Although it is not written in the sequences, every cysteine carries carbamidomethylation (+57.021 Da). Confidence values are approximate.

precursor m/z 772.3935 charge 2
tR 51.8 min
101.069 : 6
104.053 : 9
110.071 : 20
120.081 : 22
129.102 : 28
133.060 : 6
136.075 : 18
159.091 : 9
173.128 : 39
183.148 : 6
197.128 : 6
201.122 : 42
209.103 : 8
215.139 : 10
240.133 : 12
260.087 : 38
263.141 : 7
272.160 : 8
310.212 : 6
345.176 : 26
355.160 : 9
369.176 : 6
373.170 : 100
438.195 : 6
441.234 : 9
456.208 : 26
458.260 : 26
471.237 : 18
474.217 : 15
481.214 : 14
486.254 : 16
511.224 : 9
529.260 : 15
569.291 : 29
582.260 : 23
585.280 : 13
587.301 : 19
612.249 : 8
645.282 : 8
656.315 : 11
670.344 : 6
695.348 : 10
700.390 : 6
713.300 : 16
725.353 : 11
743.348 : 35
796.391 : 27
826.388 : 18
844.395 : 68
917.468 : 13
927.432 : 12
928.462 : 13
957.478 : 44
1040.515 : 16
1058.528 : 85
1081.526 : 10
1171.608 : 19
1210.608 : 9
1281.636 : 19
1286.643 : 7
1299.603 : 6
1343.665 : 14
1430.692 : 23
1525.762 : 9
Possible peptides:
1. ISGDITLTSANHAMI | confident
Modified residues: none; Chemical formula: C65H110N18O23S; Calculated mass: 1542.7712 Da; Error: +0.8 ppm; Cleavages seen: 13 of 14; Protein: Galectin-3 (Lgals3, P16110); Position in protein: 250-264; Protein's organism: Mus musculus; Observed mass: 1542.772 Da
Peak identities:
| m/z | ion |
|---|---|
| 104.053 | immonium M |
| 110.071 | immonium H |
| 173.128 | a2 |
| 197.128 | internal IT-18 |
| 201.122 | b2 |
| 209.103 | internal HA |
| 215.139 | internal IT |
| 240.133 | b3-18 |
| 260.087 | internal SGD |
| 263.141 | y2 |
| 345.176 | a4 |
| 355.160 | b4-18 |
| 373.170 | b4 |
| 458.260 | a5 |
| 471.237 | y4 |
| 486.254 | b5 |
| 569.291 | b6-18 |
| 585.280 | y5 |
| 587.301 | b6 |
| 656.315 | y6 |
| 700.390 | b7 |
| 743.348 | y7 |
| 826.388 | y8-18 |
| 844.395 | y8 |
| 957.478 | y9 |
| 1040.515 | y10-18 |
| 1058.528 | y10 |
| 1171.608 | y11 |
| 1210.608 | b12 |
| 1281.636 | b13 |
| 1286.643 | y12 |
| 1343.665 | y13 |
| 1430.692 | y14 |

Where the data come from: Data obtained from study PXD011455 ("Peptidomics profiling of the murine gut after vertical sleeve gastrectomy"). Organism(s): Mus musculus. Protease treatment was omitted before the peptides were measured. Measured on Q Exactive.